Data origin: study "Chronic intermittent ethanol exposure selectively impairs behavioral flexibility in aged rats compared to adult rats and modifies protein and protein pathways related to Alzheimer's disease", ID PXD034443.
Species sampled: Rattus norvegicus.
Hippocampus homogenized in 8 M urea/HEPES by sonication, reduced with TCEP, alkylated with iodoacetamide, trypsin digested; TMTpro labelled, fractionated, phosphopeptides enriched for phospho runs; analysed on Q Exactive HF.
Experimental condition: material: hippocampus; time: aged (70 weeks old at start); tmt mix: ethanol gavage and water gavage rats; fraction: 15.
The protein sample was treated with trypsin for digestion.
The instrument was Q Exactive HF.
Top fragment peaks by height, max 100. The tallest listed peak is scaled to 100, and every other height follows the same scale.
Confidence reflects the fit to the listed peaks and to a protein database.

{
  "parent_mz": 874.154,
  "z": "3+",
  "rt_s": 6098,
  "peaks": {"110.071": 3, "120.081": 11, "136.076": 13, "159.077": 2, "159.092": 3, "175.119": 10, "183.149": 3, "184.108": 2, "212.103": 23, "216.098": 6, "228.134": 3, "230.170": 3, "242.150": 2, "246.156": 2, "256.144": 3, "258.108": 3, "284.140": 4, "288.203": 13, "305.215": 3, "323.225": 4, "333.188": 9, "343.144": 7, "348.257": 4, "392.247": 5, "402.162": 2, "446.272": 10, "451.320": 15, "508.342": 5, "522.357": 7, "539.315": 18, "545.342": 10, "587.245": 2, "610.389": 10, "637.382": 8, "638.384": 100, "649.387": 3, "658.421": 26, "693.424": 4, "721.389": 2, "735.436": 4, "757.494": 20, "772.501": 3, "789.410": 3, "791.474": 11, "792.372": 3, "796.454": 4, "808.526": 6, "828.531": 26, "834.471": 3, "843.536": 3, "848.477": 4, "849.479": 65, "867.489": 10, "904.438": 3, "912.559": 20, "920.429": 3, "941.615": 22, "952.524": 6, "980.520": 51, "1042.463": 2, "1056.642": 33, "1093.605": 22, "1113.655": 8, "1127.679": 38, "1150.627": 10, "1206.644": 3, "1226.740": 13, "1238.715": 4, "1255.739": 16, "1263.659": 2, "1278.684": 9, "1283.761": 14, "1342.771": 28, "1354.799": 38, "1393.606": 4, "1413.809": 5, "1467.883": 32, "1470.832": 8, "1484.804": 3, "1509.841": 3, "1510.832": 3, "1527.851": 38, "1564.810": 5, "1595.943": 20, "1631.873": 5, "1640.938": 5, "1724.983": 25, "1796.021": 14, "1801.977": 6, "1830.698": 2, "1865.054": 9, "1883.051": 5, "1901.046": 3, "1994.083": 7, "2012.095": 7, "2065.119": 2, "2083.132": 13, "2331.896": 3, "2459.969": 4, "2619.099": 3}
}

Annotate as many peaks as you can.
175.119: y1, 246.156: y2, 333.188: y3, 446.272: y4, 545.342: y5, 658.421: y6, 757.494: y7, 828.531: y8, 941.615: y9, 1056.642: y10, 1127.679: y11, 1255.739: y12, 1342.771: y13, 1413.809: y14, 1470.832: y15, 1527.851: y16, 1640.938: y17, 392.247: b1, 539.315: b2, 638.384: b3, 735.436: b4, 849.479: b5, 980.520: b6, 1093.605: b7, 1150.627: b8, 1278.684: b10, 1564.810: b13, 1238.715: y12-NH3, 1509.841: y16-H2O, 1510.832: y16-NH3, 2065.119: y21-NH3, 610.389: a3, 952.524: a6, 159.077: AS internal, 184.108: PN-CO internal, 212.103: PN internal, 216.098: SQ internal, 228.134: IGG internal, 343.144: PNM internal, 402.162: SQAD internal, 120.081: immonium F, 305.215: intact tag

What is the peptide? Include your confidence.
[+304.2071]-SFVPNMIGGASQADLAVLVISAR, probability 0.99